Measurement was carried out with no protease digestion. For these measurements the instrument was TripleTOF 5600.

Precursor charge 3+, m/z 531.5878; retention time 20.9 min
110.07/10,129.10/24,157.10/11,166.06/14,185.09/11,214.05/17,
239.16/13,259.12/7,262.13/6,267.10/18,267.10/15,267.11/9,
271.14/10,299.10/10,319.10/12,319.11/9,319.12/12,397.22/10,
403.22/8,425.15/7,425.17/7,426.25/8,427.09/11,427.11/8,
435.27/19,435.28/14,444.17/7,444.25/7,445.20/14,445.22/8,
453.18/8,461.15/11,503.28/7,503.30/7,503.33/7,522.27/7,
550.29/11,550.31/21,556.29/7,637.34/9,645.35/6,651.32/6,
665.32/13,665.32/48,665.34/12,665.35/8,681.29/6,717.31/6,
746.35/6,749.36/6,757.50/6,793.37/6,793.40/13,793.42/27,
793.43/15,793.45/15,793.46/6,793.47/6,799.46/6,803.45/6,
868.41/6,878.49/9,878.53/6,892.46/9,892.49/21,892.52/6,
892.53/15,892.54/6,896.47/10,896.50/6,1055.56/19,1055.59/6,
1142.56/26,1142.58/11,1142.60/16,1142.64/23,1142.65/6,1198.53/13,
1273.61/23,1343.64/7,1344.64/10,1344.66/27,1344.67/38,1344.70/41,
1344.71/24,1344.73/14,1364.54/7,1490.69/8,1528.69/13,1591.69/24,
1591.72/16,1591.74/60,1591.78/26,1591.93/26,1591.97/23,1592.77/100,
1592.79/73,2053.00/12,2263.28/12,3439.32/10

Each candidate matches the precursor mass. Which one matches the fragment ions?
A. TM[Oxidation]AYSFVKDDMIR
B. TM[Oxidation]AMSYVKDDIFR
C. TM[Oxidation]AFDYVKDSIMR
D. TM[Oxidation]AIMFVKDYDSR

Answer: B, TM[Oxidation]AMSYVKDDIFR. Matches among the b and y ions: 5 for A, 11 for B, 4 for C and 4 for D.

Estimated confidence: 0.90
Competing matches: TMAM[Oxidation]SYVKDDIFR 0.10
Peaks accounted for, assuming the first: 397.22 -> y(6)++, 435.27 -> y(3)+, 550.29 -> y(4)+, 665.32 -> y(5)+, 746.35 -> y(12)++, 793.42 -> y(6)+, 892.49 -> y(7)+, 1055.56 -> y(8)+, 1142.58 -> y(9)+, 1273.61 -> y(10)+, 1344.66 -> y(11)+